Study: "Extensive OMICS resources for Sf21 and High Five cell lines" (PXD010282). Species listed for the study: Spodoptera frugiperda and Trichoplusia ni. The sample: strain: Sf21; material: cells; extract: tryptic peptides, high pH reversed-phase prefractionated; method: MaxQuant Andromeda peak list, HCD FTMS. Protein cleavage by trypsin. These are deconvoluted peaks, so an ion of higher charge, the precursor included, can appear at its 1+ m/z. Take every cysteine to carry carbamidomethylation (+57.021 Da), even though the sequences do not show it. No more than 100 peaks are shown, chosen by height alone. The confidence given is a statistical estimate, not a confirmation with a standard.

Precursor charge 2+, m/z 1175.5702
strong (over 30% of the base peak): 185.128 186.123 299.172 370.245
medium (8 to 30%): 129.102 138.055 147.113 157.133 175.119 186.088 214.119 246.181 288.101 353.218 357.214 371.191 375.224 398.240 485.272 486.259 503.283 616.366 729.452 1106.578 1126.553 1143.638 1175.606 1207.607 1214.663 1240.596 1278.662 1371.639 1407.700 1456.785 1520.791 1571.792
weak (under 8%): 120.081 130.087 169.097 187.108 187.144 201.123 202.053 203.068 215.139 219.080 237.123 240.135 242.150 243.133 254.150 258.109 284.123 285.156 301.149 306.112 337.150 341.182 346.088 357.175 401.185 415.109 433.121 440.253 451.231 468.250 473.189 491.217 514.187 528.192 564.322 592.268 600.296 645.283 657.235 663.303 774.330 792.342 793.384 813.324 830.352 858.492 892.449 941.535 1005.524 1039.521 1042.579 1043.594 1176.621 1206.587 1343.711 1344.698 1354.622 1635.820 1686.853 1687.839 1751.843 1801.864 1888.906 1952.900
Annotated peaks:
- 147.113: y1 +K
- 246.181: y2 +V
- 375.224: y3 +E
- 503.283: y4 +Q
- 616.366: y5 +I
- 729.452: y6 +I
- 858.492: y7 +E
- 1005.524: y8 +M(ox)
- 1106.578: y9 +T
- 1278.662: y11 +AT
- 1407.700: y12 +E
- 1520.791: y13 +L
- 1635.820: y14 +D
- 1952.900: y17 +SDN(deam)
- 185.128: b2 +LA
- 299.172: b3 +N
- 398.240: b4 +V
- 485.272: b5 +S
- 600.296: b6 +D
- 830.352: b8 +N(deam)D
- 129.102: y1-H2O
- 130.087: y1-NH3
- 357.214: y3-H2O
- 486.259: y4-NH3
- 941.535: y8-CH4SO
- 1042.579: y9-CH4SO
- 1214.663: y11-CH4SO
- 1343.711: y12-CH4SO
- 1456.785: y13-CH4SO
- 1686.853: y15-CH4SO
- 1801.864: y16-CH4SO
- 1888.906: y17-CH4SO
- 468.250: b5-NH3
- 813.324: b8-NH3
- 157.133: a2
- 370.245: a4
- 169.097: int(VS-H2O)
- 186.088: int(AN)
- 186.123: int(NV-CO)
- 187.108: int(VS)
- 203.068: int(SD)
- 214.119: int(NV)
- 215.139: int(LE-CO)
- 242.150: int(IQ)
- 243.133: int(LE)
- 258.109: int(QE)
- 285.156: int(ANV)
- 301.149: int(NVS)
- 346.088: int(DN(deam)D)
- 357.175: int(QEV)
- 371.191: int(IQE)
- 433.121: int(SDN(deam)D)
- 473.189: int(N(deam)DLE)
- 491.217: int(TM(ox)EI)
Best candidate: LANVSDN(deam)DLEATTM(ox)EIIQEVK (prob. 95%)
PTMs: deamidation on N7 and oxidation on M14
Mass error: +0.0 ppm
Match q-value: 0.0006
Source protein: Phosphoacetylglucosamine mutase (LOC118270446, A0A9R0EXN3)
Species: Spodoptera frugiperda
Order taken from the database: L1-A2, A11-T12